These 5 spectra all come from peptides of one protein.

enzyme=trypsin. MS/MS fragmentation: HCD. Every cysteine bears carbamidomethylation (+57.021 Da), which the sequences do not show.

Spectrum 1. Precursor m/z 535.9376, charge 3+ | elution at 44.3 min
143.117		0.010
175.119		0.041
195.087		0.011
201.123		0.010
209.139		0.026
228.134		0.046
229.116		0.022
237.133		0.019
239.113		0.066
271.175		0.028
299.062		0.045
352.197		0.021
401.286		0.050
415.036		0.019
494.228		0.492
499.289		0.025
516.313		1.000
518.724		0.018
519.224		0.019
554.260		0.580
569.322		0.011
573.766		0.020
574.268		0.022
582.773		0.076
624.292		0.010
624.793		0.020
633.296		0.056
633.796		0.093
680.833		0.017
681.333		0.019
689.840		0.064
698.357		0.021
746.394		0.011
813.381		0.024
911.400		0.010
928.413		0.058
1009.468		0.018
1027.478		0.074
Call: GGILTHVDDEERHK
Probability: 99%
Peak annotations:
| m/z | ion |
|---|---|
| 228.13 | b3 |
| 573.77 | y9-H2O^2 |
| 574.27 | y9-H2O^2 13C |
| 582.77 | y9^2 |
| 624.29 | y10-H2O^2 |
| 633.30 | y10^2 |
| 680.83 | y11-H2O^2 |
| 681.33 | y5-NH3 |
| 689.84 | y11^2 |
| 698.36 | y5 |
| 813.38 | y6 |
| 928.41 | y7 |
| 1009.47 | y8-H2O |
| 1027.48 | y8 |

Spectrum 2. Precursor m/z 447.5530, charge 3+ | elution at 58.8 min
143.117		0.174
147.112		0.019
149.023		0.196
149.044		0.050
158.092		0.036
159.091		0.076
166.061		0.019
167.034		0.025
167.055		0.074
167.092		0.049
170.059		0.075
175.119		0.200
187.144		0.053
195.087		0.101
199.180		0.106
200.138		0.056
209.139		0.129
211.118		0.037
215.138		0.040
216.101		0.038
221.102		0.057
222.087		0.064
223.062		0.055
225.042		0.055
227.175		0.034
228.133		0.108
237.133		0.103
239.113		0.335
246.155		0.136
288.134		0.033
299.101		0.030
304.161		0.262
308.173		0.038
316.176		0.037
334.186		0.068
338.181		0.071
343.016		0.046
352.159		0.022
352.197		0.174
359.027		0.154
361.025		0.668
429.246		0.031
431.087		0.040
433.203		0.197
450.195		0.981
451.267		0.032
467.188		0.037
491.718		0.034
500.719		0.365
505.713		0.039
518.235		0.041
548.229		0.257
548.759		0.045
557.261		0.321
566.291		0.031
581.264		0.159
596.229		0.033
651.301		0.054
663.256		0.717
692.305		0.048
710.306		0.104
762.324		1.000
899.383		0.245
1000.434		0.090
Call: GGILTHVDDEER
Probability: 99%
Peak annotations:
| m/z | ion |
|---|---|
| 158.09 | y1-NH3 |
| 175.12 | y1 |
| 187.14 | int(LT-CO) |
| 199.18 | int(IL-CO) |
| 200.14 | a3 |
| 209.14 | int(HV-CO) |
| 211.12 | int(TH-CO) |
| 215.14 | int(LT) |
| 221.10 | int(TH-H2O) |
| 227.18 | int(IL) |
| 228.13 | b3 |
| 237.13 | int(HV) |
| 239.11 | int(TH) |
| 304.16 | y2 |
| 334.19 | int(LTH-H2O) |
| 338.18 | int(THV) |
| 352.16 | int(HVD) |
| 352.20 | int(LTH) |
| 433.20 | y3 |
| 450.20 | y7^2 |
| 451.27 | int(LTHV) |
| 467.19 | int(HVDD) |
| 491.72 | y8-H2O^2 |
| 500.72 | y8^2 |
| 548.23 | y4 |
| 557.26 | y9^2 |
| 663.26 | y5 |
| 762.32 | y6 |
| 899.38 | y7 |
| 1000.43 | y8 |

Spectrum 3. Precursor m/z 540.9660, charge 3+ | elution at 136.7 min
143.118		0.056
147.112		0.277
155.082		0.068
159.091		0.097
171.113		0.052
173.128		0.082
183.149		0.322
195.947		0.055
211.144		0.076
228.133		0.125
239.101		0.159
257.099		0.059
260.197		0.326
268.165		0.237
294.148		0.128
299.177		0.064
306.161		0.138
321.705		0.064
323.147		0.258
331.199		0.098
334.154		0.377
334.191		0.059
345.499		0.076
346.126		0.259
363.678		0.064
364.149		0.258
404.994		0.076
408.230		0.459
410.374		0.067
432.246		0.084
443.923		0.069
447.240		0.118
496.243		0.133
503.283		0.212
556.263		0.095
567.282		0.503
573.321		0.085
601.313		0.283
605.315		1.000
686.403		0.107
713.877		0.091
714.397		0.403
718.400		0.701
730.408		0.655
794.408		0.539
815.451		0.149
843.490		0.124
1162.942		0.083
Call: WFLPGILGGLATTM[Oxidation]K
Probability: 99%
Peak annotations:
| m/z | ion |
|---|---|
| 147.11 | y1 |
| 159.09 | imm W |
| 228.13 | int(LGG) |
| 268.17 | int(LPG) |
| 294.15 | y2 |
| 306.16 | a2 |
| 331.20 | y3-CH4SO |
| 334.15 | b2 |
| 432.25 | y4-CH4SO |
| 447.24 | b3 |
| 496.24 | y4 |
| 503.28 | y5-CH4SO |
| 567.28 | y5 |
| 573.32 | a5 |
| 601.31 | b5 |
| 686.40 | a6 |
| 714.40 | b6 |
| 730.41 | y8-CH4SO |
| 794.41 | y8 |
| 843.49 | y9-CH4SO |

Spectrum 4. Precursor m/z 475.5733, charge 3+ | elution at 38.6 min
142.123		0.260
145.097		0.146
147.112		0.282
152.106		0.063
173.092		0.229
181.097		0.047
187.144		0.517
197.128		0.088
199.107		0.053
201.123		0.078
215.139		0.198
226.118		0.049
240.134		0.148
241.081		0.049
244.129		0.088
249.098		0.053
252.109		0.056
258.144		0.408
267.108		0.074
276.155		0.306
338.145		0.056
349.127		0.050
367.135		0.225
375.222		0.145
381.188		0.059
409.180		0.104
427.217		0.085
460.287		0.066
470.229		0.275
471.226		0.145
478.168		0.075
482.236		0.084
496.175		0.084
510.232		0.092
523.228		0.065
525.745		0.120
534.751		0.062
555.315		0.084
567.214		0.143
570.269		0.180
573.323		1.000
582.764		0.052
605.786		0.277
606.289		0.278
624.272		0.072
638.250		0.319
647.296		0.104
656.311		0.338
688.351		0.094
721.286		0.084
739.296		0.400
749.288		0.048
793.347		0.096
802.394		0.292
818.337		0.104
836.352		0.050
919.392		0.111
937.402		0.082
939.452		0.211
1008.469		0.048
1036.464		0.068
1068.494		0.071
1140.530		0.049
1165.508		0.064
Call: ITAAEHNDPTVEK
Probability: 99%
Peak annotations:
| m/z | ion |
|---|---|
| 145.10 | int(TA-CO) |
| 147.11 | y1 |
| 173.09 | int(TA) |
| 181.10 | int(PT-H2O) |
| 187.14 | a2 |
| 197.13 | b2-H2O |
| 199.11 | int(PT) |
| 201.12 | int(TV) |
| 215.14 | b2 |
| 226.12 | int(TAA-H2O) |
| 244.13 | int(TAA) |
| 249.10 | int(EH-H2O) |
| 252.11 | int(HN) |
| 258.14 | y2-H2O |
| 267.11 | int(EH) |
| 276.16 | y2 |
| 338.15 | int(AEH) |
| 367.14 | int(HND) |
| 375.22 | y3 |
| 409.18 | int(AAEH) |
| 427.22 | int(PTVE) |
| 470.23 | y8^2 |
| 496.18 | int(EHND) |
| 525.75 | b10^2 |
| 534.75 | y9^2 |
| 555.32 | y5-H2O |
| 570.27 | y10^2 |
| 573.32 | y5 |
| 605.79 | y11^2 |
| 606.29 | y11^2 13C |
| 656.31 | y12^2 |
| 688.35 | y6 |
| 802.39 | y7 |
| 939.45 | y8 |
| 1068.49 | y9 |

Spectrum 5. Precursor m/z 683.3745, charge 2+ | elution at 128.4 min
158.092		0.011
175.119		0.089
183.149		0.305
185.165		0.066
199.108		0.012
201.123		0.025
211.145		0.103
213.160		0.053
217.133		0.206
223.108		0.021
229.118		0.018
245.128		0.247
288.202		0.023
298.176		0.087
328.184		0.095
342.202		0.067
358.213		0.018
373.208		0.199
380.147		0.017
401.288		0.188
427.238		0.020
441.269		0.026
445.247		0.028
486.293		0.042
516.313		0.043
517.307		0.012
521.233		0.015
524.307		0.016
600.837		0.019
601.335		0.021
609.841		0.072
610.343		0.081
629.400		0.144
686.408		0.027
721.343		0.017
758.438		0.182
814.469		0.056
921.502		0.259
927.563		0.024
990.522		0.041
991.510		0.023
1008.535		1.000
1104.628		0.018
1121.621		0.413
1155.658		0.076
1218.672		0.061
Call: FPISYEIDILR
Probability: 99%
Peak annotations:
| m/z | ion |
|---|---|
| 158.09 | y1-NH3 |
| 175.12 | y1 |
| 183.15 | int(PI-CO) |
| 201.12 | int(IS) |
| 211.15 | int(PI) |
| 217.13 | a2 |
| 229.12 | int(ID) |
| 245.13 | b2 |
| 288.20 | y2 |
| 298.18 | int(PIS) |
| 342.20 | int(IDI) |
| 358.21 | b3 |
| 380.15 | int(SYE) |
| 401.29 | y3 |
| 427.24 | b4-H2O |
| 445.25 | b4 |
| 516.31 | y4 |
| 600.84 | y10-H2O^2 |
| 601.34 | y10-H2O^2 13C |
| 609.84 | y10^2 |
| 610.34 | y10^2 13C |
| 629.40 | y5 |
| 758.44 | y6 |
| 921.50 | y7 |
| 990.52 | y8-H2O |
| 991.51 | y8-NH3 |
| 1008.54 | y8 |
| 1121.62 | y9 |
| 1218.67 | y10 |

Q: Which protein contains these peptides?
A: NADH-quinone oxidoreductase subunit I (nuoI, Q6MIR9, Bdellovibrio bacteriovorus).

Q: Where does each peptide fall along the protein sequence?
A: WFLPGILGGLATTMK (13-27), ITAAEHNDPTVEK (88-100), FPISYEIDILR (101-111), GGILTHVDDEER (158-169), GGILTHVDDEERHK (158-171).

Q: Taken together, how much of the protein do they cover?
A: Out of 174 residues, 53; that is 30%.